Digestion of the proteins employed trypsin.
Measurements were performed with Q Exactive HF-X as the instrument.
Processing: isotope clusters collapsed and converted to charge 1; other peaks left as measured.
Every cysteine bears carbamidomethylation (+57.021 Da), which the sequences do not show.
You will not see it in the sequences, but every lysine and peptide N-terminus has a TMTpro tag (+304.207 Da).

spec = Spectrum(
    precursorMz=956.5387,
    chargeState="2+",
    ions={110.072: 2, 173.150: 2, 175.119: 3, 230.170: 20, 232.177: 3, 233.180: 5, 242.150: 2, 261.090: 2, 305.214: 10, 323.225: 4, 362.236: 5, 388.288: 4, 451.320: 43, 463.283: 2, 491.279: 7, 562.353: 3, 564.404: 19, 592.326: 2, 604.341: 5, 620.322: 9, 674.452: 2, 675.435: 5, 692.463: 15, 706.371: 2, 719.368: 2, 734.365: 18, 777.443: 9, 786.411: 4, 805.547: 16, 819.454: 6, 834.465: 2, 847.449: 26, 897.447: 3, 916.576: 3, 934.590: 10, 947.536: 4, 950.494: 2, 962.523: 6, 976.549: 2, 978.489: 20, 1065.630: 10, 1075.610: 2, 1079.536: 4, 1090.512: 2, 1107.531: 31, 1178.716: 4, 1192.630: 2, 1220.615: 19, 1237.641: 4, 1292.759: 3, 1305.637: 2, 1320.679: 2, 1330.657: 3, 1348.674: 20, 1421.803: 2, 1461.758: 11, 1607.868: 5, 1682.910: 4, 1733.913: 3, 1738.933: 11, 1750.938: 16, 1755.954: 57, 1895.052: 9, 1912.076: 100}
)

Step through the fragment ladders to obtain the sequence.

Precursor (2+) at m/z 956.5387: neutral mass 1911.063 Da.

y ladder (C-terminus first), start = water + proton (19.018):
y1 451.320: +432.302 = K(+304.21)
y2 564.404: +113.084 = L/I
y3 692.463: +128.059 = Q
y4 805.547: +113.084 = L/I
y5 934.590: +129.043 = E
y6 1065.630: +131.040 = M
y7 1178.716: +113.086 = L/I
y8 1292.759: +114.043 = N
y9 1421.803: +129.044 = E
Remainder from the last y ion to MH+: 490.27 = a gap that may be W, or A + D, or E + G, after taking off the terminal +304.21 (this step gives no order)

b series read N-terminus first; origin at a proton (1.007):
b1 362.236: +361.229 = G with the terminal +304.21
b2 491.279: +129.043 = E
b3 620.322: +129.043 = E
b4 734.365: +114.043 = N
b5 847.449: +113.084 = L/I
b6 978.489: +131.040 = M
b7 1107.531: +129.042 = E
b8 1220.615: +113.084 = L/I
b9 1348.674: +128.059 = Q
b10 1461.758: +113.084 = L/I
Difference between MH+ less water and the last b ion: 432.30 = K(+304.21)

Peptide matched to the spectrum: GEENLMELQIK, computed mass 1911.063 Da. The mass differences alone cannot distinguish L from I.

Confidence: 99%
Peak assignments:
1912.076  prec
451.320  y1
1107.531  b7
847.449  b5
1348.674  b9
978.489  b6
1220.615  b8
564.404  y2
734.365  b4
805.547  y4
692.463  y3
1461.758  b10
305.214  whole tag
934.590  y5
1065.630  y6
620.322  b3
491.279  b2
819.454  a5
362.236  b1
675.435  y3-NH3
947.536  prec-H2O²⁺
1079.536  a7
1178.716  y7
1292.759  y8
916.576  y5-H2O
1330.657  b9-H2O
950.494  a6
463.283  a2
1320.679  a9
1421.803  y9
592.326  a3
706.371  a4
1090.512  b7-NH3
674.452  y3-H2O
242.150  int LQ
261.090  int ME